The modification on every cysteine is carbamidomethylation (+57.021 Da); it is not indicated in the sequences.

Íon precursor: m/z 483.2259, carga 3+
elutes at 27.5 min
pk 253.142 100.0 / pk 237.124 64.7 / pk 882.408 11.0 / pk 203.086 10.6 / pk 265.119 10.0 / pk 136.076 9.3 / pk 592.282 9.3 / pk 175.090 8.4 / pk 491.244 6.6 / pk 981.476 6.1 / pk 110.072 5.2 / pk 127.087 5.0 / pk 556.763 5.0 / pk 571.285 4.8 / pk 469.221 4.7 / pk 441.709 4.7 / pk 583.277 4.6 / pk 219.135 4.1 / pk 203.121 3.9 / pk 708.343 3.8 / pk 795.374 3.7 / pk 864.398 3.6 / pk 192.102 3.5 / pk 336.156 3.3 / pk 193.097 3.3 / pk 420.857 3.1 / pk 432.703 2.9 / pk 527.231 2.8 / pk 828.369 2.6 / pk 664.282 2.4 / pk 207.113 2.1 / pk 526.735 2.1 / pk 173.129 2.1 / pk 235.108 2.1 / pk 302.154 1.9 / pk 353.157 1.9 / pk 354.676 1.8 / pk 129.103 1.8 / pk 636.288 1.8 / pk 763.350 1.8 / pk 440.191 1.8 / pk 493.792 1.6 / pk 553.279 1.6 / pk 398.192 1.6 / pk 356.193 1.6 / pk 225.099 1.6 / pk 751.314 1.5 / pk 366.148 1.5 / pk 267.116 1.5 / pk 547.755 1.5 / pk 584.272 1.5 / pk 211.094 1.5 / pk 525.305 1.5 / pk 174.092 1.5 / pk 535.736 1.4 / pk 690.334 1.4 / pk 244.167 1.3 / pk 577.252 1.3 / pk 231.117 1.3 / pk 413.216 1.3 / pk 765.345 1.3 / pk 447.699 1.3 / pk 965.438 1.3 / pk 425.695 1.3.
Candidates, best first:
  TYAMVSSHSAGHSL (0.99)
PTMs: none
Calculated mass: 1446.6562 Da
Precursor mass error: -0.2 ppm
Explained intensity: 57%
Bond coverage: 10 of 13
Organism: Homo sapiens
Precursor neutral mass: 1446.656 Da
Marked peaks: 237.12 (a2), 882.41 (y9), 203.09 (int. AM), 265.12 (b2), 136.08 (Y immonium), 592.28 (y12++), 175.09 (int. AM-CO), 491.24 (y10++), 981.48 (y10), 110.07 (H immonium), 556.76 (y11++), 571.29 (y6), 441.71 (y9++), 583.28 (y12-H2O++), 219.14 (y2), 203.12 (int. MV-CO), 708.34 (y7), 795.37 (y8), 864.40 (y9-H2O), 336.16 (b3), 432.70 (y9-H2O++), 207.11 (y4++), 235.11 (int. YA), 302.15 (int. AMV), 353.16 (int. HSAG), 354.68 (y7++), 553.28 (y6-H2O), 398.19 (y8++), 356.19 (y3), 225.10 (int. SH), 366.15 (int. YAM), 547.76 (y11-H2O++), 690.33 (y7-H2O), 231.12 (int. MV), 413.22 (y4)

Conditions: organism=Homo sapiens. Spectra were acquired by HCD fragmentation.